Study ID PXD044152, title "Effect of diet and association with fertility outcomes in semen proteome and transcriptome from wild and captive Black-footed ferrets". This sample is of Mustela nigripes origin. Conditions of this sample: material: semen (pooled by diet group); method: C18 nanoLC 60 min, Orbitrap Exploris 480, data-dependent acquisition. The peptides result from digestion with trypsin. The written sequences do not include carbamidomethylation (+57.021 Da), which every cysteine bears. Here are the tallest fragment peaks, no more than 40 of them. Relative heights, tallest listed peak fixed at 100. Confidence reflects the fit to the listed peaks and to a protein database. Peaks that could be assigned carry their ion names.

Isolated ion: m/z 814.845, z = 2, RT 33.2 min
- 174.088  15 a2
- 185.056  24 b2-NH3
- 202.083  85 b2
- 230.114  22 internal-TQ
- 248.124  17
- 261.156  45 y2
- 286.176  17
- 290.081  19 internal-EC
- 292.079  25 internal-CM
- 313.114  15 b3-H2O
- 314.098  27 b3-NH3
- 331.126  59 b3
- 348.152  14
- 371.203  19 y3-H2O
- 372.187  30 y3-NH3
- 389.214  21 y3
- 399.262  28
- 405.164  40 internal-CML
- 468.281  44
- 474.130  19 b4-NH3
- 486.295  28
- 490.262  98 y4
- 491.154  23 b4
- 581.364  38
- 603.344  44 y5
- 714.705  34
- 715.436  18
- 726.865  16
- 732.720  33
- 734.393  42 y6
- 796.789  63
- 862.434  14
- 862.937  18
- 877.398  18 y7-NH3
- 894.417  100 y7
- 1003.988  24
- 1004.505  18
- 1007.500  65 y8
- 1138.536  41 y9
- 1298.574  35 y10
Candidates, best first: {"SNECMLCMLTQNK": "99%"}
Mods: only the fixed ones; Elemental formula: C63H109N19O23S4; Theoretical neutral mass: 1627.6827 Da; Matched intensity: 69%; Cleavages seen: 10 of 12; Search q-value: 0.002; Residues the ladder does not order: S1-N2, N12-K13